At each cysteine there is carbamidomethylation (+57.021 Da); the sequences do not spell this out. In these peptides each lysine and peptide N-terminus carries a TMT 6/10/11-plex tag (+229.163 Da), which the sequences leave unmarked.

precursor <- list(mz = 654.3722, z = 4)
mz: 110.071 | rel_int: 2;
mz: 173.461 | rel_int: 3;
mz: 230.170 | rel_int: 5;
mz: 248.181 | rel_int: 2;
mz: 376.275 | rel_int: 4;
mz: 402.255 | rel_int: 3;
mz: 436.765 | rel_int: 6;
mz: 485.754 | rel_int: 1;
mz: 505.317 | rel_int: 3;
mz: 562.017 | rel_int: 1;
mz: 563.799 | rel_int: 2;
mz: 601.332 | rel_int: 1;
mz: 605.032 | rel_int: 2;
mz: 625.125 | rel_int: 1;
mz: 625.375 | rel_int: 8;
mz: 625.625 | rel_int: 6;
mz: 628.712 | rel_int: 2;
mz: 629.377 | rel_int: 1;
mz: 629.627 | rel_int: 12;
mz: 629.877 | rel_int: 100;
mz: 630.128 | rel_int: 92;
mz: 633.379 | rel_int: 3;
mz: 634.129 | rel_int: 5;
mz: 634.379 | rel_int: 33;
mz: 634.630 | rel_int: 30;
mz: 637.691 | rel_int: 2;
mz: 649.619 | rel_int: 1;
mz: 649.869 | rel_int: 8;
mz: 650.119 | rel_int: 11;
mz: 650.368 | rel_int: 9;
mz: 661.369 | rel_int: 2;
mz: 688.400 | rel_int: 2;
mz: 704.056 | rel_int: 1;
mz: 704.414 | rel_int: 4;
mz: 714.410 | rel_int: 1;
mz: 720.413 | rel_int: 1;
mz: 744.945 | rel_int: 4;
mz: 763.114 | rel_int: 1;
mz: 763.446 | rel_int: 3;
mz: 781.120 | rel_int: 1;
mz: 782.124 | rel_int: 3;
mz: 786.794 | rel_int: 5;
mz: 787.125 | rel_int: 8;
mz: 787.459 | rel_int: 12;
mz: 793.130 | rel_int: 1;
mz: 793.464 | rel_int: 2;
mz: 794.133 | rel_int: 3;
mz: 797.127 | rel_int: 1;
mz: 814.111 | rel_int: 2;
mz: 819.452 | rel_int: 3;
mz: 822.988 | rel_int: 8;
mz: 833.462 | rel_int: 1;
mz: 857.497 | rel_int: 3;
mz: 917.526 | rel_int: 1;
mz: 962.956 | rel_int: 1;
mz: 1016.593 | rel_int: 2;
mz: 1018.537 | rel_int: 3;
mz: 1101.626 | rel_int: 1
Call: KSES(ph)GVLKGQEAQEK
Certainty: good, 95%
Alternative assignments: none
Modifications: phosphorylation on S4 | Chemical formula: C99[13C]16H197N24[15N]4O37P | Monoisotopic mass: 2613.4550 Da | Precursor mass error: +1.8 ppm | Matched intensity: 63% | Backbone bonds with an ion: 10 of 14 | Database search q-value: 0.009 | Source protein: Testis-expressed basic protein 1 (TSBP1, Q5SRN2) | Organism: Homo sapiens | Neutral mass: 2613.460 Da
Fragment matches: {"230.170": "whole tag", "376.275": "y1", "402.255": "b3^2", "436.765": "b4-H3PO4^2", "485.754": "b4^2", "505.317": "y2", "563.799": "b6^2", "629.877": "precursor-H3PO4^4", "630.128": "precursor-H3PO4^4 13C", "633.379": "y3", "637.691": "b11^3", "649.869": "precursor-H2O^4", "650.119": "precursor-NH3^4", "650.368": "precursor-NH3^4 13C", "661.369": "b12^3", "688.400": "y8^2", "704.056": "b13^3", "704.414": "y4", "744.945": "y9^2", "822.988": "y11^2", "833.462": "y5", "857.497": "y12-H3PO4^2", "1018.537": "y7"}

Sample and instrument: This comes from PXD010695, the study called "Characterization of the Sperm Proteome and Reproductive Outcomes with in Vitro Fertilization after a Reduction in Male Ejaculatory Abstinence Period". Sample species: Homo sapiens. The sample was digested using trypsin. Acquisition: HCD on Orbitrap Fusion.